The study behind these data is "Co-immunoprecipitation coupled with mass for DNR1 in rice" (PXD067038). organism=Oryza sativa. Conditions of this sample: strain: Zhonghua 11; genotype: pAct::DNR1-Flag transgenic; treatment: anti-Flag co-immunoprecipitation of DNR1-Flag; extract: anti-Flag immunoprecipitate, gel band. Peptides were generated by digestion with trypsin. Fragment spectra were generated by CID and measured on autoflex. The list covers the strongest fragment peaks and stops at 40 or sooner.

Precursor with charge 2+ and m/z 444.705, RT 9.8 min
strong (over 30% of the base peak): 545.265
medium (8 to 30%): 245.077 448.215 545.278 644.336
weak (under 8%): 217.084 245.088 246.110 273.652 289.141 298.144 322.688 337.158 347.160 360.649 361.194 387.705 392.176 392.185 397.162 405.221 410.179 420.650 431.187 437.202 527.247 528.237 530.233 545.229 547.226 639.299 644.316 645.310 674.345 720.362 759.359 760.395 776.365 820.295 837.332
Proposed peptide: EDVPSE(+57.02)R [60%] or something unlisted [40%]
Precursor neutral mass: 887.395 Da
Ions assigned:
545.265 → y4+
448.215 → y3+
245.077 → b2+
644.336 → y5+
528.237 → b5+
759.359 → y6+
217.084 → a2+
431.187 → y3-NH3+